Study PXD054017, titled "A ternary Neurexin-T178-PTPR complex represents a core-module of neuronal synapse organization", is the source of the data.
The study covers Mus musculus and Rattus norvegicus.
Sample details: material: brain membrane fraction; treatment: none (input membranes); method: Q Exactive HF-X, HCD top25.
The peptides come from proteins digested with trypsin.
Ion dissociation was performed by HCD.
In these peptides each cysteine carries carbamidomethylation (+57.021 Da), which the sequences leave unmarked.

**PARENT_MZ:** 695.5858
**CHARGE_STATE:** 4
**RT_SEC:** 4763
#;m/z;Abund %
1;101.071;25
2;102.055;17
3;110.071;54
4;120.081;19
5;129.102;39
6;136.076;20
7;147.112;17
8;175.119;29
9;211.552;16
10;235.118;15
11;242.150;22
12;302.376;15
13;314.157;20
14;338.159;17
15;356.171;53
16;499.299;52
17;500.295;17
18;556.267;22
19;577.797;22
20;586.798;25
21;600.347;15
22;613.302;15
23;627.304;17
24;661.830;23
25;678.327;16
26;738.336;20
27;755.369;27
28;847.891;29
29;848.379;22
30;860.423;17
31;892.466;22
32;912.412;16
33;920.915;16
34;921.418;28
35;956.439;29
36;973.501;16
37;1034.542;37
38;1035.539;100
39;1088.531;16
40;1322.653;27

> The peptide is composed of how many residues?
Residue count: 24.

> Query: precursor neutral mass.
It is 2778.314 Da, since (m/z − 1.00728) × 4 gives that value.

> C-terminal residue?
R, arginine.

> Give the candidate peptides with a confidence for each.
LQEANAQLAEQTCPHDLEMTPVQR [confident]

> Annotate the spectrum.
101.071 immonium Q, 102.055 immonium E, 110.071 immonium H, 175.119 y1, 235.118 internal PH, 242.150 b2, 499.299 y4, 500.295 y4 isotope, 556.267 b5, 600.347 y5, 613.302 y10++, 627.304 b6, 661.830 y11++, 738.336 b7-NH3, 755.369 b7, 847.891 y14-NH3++, 848.379 y14-NH3++ isotope, 860.423 y7, 912.412 y15-NH3++, 920.915 y15++, 921.418 y15++ isotope, 956.439 y16++, 973.501 y8, 1088.531 y9, 1322.653 y11

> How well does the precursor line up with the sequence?
Calculation gives m/z 695.5839, hence an error of +2.7 ppm.

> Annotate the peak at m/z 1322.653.
m/z 1322.653: y11, the last 11 residues (PHDLEMTPVQR), charge 1+.

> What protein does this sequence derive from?
Lethal(2) giant larvae protein homolog 1 (Llgl1, Q80Y17, Mus musculus), residues 684 to 707.

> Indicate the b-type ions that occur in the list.
b2, b5, b6 and b7.